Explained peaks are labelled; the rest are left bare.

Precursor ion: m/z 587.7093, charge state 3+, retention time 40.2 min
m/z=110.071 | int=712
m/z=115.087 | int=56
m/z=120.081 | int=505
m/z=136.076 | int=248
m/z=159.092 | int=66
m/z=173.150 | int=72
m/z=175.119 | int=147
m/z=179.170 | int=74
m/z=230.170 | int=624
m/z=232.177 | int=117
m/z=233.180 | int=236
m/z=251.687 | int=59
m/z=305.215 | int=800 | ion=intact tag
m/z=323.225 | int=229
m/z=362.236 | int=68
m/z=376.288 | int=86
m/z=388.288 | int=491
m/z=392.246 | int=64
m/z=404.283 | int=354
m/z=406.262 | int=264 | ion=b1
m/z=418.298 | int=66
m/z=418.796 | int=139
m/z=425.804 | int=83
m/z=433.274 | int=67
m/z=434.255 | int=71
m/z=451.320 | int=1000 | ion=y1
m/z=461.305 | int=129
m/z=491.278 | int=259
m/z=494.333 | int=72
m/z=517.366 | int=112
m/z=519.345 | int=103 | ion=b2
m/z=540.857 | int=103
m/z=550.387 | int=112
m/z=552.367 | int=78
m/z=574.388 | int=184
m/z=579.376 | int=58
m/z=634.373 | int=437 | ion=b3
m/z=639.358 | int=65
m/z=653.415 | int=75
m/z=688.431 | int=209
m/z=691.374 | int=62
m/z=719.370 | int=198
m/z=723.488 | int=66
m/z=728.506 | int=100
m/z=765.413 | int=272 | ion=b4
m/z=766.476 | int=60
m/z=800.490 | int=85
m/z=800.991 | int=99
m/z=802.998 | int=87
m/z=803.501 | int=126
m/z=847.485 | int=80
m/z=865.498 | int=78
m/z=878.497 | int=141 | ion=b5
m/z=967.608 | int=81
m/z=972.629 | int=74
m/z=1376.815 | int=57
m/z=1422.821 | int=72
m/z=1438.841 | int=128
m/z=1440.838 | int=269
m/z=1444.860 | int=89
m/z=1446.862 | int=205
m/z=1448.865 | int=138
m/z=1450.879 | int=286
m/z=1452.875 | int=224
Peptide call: [+304.2071]-TLDMIK[+304.2071]K[+304.2071]
P(correct): 99%
Alternative assignments: none
PTMs: a TMTpro tag on the N-terminus, a TMTpro tag on K6 and a TMTpro tag on K7
Theoretical neutral mass: 1760.1052 Da
Error: +0.5 ppm
Matched intensity: 26%
Cleavages seen: 6 of 6
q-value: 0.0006
Precursor neutral mass: 1760.106 Da

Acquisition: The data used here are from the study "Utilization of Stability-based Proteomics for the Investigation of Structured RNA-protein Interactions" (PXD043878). The origin of the sample is Homo sapiens. Conditions of this sample: strain: LNCaP; material: nuclear lysate. The protein sample was treated with trypsin for digestion. These are HCD spectra acquired on Orbitrap Exploris 480.